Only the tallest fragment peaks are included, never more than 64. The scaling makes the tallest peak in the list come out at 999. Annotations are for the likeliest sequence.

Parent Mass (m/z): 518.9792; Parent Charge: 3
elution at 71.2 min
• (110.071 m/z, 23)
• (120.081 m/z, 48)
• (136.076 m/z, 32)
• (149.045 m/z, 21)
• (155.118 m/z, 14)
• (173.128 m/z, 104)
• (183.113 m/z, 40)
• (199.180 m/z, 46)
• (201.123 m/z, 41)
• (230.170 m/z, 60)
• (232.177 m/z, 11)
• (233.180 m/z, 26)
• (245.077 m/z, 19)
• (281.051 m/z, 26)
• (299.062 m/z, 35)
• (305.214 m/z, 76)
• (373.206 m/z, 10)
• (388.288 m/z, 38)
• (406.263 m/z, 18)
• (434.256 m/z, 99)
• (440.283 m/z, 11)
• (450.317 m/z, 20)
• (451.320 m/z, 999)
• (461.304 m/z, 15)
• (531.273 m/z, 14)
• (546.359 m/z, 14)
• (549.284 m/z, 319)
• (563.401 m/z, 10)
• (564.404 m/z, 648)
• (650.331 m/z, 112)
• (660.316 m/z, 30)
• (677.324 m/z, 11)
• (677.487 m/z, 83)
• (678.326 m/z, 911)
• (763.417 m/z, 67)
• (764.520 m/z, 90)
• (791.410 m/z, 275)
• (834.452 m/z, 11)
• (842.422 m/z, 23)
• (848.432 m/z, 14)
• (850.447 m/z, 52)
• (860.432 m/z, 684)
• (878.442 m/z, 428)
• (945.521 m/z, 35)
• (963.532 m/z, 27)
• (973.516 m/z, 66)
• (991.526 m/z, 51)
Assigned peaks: 173.128 int LS-CO; 183.113 int LS-H2O; 201.123 int LS; 245.077 int DE; 305.214 whole tag; 406.263 a1; 434.256 b1; 451.320 y1; 531.273 b2-H2O; 549.284 b2; 564.404 y2; 650.331 a3; 660.316 b3-H2O; 677.487 y3; 678.326 b3; 763.417 a4; 764.520 y4; 791.410 b4; 850.447 a5; 860.432 b5-H2O; 878.442 b5; 963.532 a6; 973.516 b6-H2O; 991.526 b6
Ranked matches:
#1 [TMTpro]-EDELSLIK[TMTpro] - 0.99
Mods: a TMTpro tag on the N-terminus and a TMTpro tag on K8
Formula: C57[13C]14H121N11[15N]4O22
Theoretical neutral mass: 1553.9162 Da
Precursor error: -0.3 ppm
Explained intensity: 90%
Bonds covered: 7 of 7
Protein's organism: Rattus norvegicus
Neutral mass: 1553.916 Da
Order taken from the database: none

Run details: Sample species: Rattus norvegicus. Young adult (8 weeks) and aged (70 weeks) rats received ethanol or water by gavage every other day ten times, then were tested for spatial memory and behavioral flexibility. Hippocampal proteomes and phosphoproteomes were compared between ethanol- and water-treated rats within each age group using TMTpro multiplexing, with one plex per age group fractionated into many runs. Recorded for this sample: material: hippocampus; time: young adult (8 weeks old at start); tmt mix: ethanol gavage and water gavage rats; fraction: 19. Peptides were produced with trypsin as the protease. Instrument = Q Exactive HF.